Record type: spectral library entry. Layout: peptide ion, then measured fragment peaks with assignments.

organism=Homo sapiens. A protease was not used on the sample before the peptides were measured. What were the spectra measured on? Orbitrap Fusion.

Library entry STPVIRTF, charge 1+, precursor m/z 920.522
169.134 <21%>
173.440 <4%>
197.129 <35%>
228.171 <4%>
253.166 <11%>
267.134 <6%> [y2]
268.129 <19%>
270.193 <3%>
282.218 <3%>
286.140 <9%> [b3]
298.176 <2%> [internal TPV]
310.213 <16%> [internal PVI]
313.188 <4%>
341.182 <4%>
354.214 <6%>
357.213 <12%> [a4]
367.198 <5%> [b4-H2O]
385.208 <28%> [b4]
406.209 <13%>
423.235 <12%> [y3]
424.293 <5%>
449.288 <40%>
454.267 <3%>
462.271 <4%>
466.314 <5%> [internal PVIR]
470.297 <3%> [a5]
480.284 <5%> [b5-H2O]
498.292 <6%> [b5]
501.283 <3%>
519.294 <8%> [y4-NH3]
522.341 <4%>
532.325 <4%>
536.320 <9%> [y4]
550.336 <11%>
568.346 <4%>
610.368 <4%>
619.354 <3%>
626.400 <8%> [a6]
637.369 <3%> [b6-NH3]
654.394 <42%> [b6]
672.406 <12%>
683.421 <4%>
697.403 <4%>
711.407 <5%>
715.414 <28%> [y6-NH3]
727.448 <24%> [a7]
729.424 <11%>
732.441 <22%> [y6]
737.430 <3%> [b7-H2O]
738.415 <4%> [b7-NH3]
755.441 <17%> [b7]
773.453 <85%>
815.476 <4%> [y7-H2O]
832.468 <3%>
833.487 <3%> [y7]
846.487 <3%>
858.480 <5%>
872.501 <12%>
876.495 <100%>
884.499 <4%>
885.490 <3%>
890.510 <13%>
902.511 <36%> [parent-H2O]
903.494 <4%> [parent-NH3]
Confidence: 99%

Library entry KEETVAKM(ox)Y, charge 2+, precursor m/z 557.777
129.102 <100%>
136.076 <10%> [imm. Y]
173.440 <10%>
182.081 <9%> [y1]
195.113 <4%>
200.140 <26%> [internal AK]
213.124 <8%>
231.098 <4%> [internal ET]
237.088 <5%>
240.135 <26%> [b2-H2O]
241.119 <7%> [b2-NH3]
258.145 <11%> [b2]
259.094 <5%> [internal EE]
265.118 <46%> [y2-CH4SO]
283.111 <8%>
294.146 <4%>
299.207 <4%> [internal VAK]
314.694 <5%>
314.721 <4%>
329.117 <49%> [y2]
330.166 <7%> [internal ETV]
342.129 <4%>
369.177 <11%> [b3-H2O]
383.193 <4%>
387.188 <4%> [b3]
393.215 <14%> [y3-CH4SO]
401.202 <5%> [internal ETVA]
417.721 <4%>
435.241 <12%>
441.200 <8%>
457.212 <15%> [y3]
458.231 <4%> [b8-H2O(2+)]
464.251 <8%> [y4-CH4SO]
467.240 <6%> [b8(2+)]
476.246 <10%>
488.234 <4%> [b4]
516.775 <4%>
528.250 <25%> [y4]
549.263 <7%> [parent-NH3(2+)]
563.317 <4%> [y5-CH4SO]
569.295 <7%> [b5-H2O]
587.305 <25%> [b5]
594.323 <5%>
612.337 <9%>
627.316 <7%> [y5]
630.350 <6%> [a6]
640.331 <14%> [b6-H2O]
658.341 <40%> [b6]
675.369 <11%>
723.367 <10%>
728.362 <5%> [y6]
741.380 <10%>
786.437 <89%> [b7]
793.413 <18%> [y7-CH4SO]
805.379 <5%>
851.463 <19%>
857.410 <15%> [y7]
874.274 <6%>
904.443 <5%>
922.454 <24%> [y8-CH4SO]
986.454 <22%> [y8]
1033.527 <11%>
1050.545 <78%>
1114.544 <65%> [parent]
Confidence: 99%

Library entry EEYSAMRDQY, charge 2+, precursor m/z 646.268
102.055 <8%> [a1]
129.066 <2%>
129.102 <2%>
136.076 <62%> [imm. Y]
165.054 <5%>
167.081 <2%>
173.443 <12%>
182.081 <3%> [y1]
195.076 <7%>
201.087 <2%>
213.087 <8%>
223.108 <8%> [internal YS-CO]
231.098 <27%> [a2]
233.092 <9%> [internal YS-H2O]
241.082 <15%> [b2-H2O]
251.102 <4%> [internal YS]
259.092 <20%> [b2]
267.509 <2%>
292.129 <2%> [y2-H2O]
304.131 <2%>
314.151 <3%>
314.176 <3%>
314.198 <2%>
373.103 <2%>
392.517 <2%>
403.176 <8%> [internal MRD]
404.145 <2%> [b3-H2O]
404.902 <2%>
418.228 <3%>
418.267 <3%>
428.499 <2%>
473.168 <13%>
544.207 <3%>
549.244 <3%>
558.393 <2%>
561.246 <4%>
564.243 <8%> [y4-NH3]
574.274 <2%>
581.270 <11%> [y4]
608.682 <2%>
661.311 <3%>
689.305 <4%>
695.283 <9%> [y5-NH3]
699.288 <2%>
707.320 <7%>
712.310 <42%> [y5]
724.308 <7%>
766.326 <3%> [y6-NH3]
783.347 <54%> [y6]
829.476 <2%>
849.362 <3%> [b7-H2O]
852.368 <6%> [y7-H2O]
853.352 <11%> [y7-NH3]
870.379 <100%> [y7]
872.639 <4%>
880.363 <2%>
964.379 <9%> [b8-H2O]
979.544 <2%>
982.394 <3%> [b8]
1016.417 <2%> [y8-NH3]
1033.441 <72%> [y8]
1082.460 <3%>
1092.442 <4%> [b9-H2O]
1218.847 <3%>
Confidence: 99%

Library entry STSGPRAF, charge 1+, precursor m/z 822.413
155.081 <3%>
189.088 <4%> [b2]
212.140 <16%>
237.135 <33%>
254.161 <4%>
258.109 <3%>
266.161 <4%>
269.161 <6%>
294.156 <31%>
308.173 <15%>
315.131 <9%> [b4-H2O]
326.183 <4%>
333.141 <4%> [b4]
337.199 <5%>
363.178 <8%>
365.193 <14%>
376.198 <16%>
381.188 <22%>
394.172 <3%>
398.216 <3%> [internal SGPR]
403.209 <3%>
424.231 <7%>
434.215 <5%>
452.226 <17%>
470.237 <4%>
473.251 <48%> [y4-NH3]
490.278 <13%> [y4]
512.261 <3%>
530.273 <20%> [y5-NH3]
533.247 <5%>
544.274 <5%>
547.299 <13%> [y5]
551.256 <6%>
558.300 <15%> [a6]
568.285 <4%> [b6-H2O]
569.268 <7%> [b6-NH3]
586.296 <41%> [b6]
597.298 <4%>
599.293 <4%>
604.293 <9%>
612.312 <6%>
615.313 <9%>
617.305 <16%> [y6-NH3]
622.295 <5%>
629.338 <31%> [a7]
631.317 <6%>
634.332 <15%> [y6]
640.308 <11%> [b7-NH3]
657.332 <15%> [b7]
658.317 <4%>
675.343 <100%>
717.367 <4%> [y7-H2O]
735.378 <3%> [y7]
743.348 <4%>
760.375 <3%>
769.363 <3%>
774.390 <9%>
778.385 <47%>
780.391 <5%>
786.392 <4%>
787.375 <9%>
792.401 <32%>
804.401 <51%> [parent-H2O]
805.386 <24%> [parent-NH3]
Confidence: 99%

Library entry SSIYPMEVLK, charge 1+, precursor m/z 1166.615
142.073 <3%>
152.693 <4%>
153.103 <3%>
173.439 <42%>
173.448 <12%>
179.655 <3%>
183.784 <3%>
197.450 <4%>
201.106 <15%>
207.696 <3%>
222.365 <3%>
229.101 <29%>
229.117 <4%>
242.769 <4%>
246.127 <5%>
247.111 <3%>
260.198 <4%> [y2]
270.145 <43%>
288.156 <18%> [b3]
316.371 <4%>
344.425 <4%>
358.143 <100%> [internal PME]
359.266 <7%> [y3]
391.298 <5%>
406.530 <5%>
421.236 <4%>
429.216 <15%>
457.212 <72%> [internal PMEV]
488.309 <7%> [y4]
521.207 <6%> [internal YPME]
548.275 <5%> [b5]
570.298 <6%> [internal PMEVL]
574.688 <5%>
620.275 <7%>
638.220 <6%>
716.403 <72%> [y6]
878.753 <7%>
879.465 <8%> [y7]
Confidence: 99%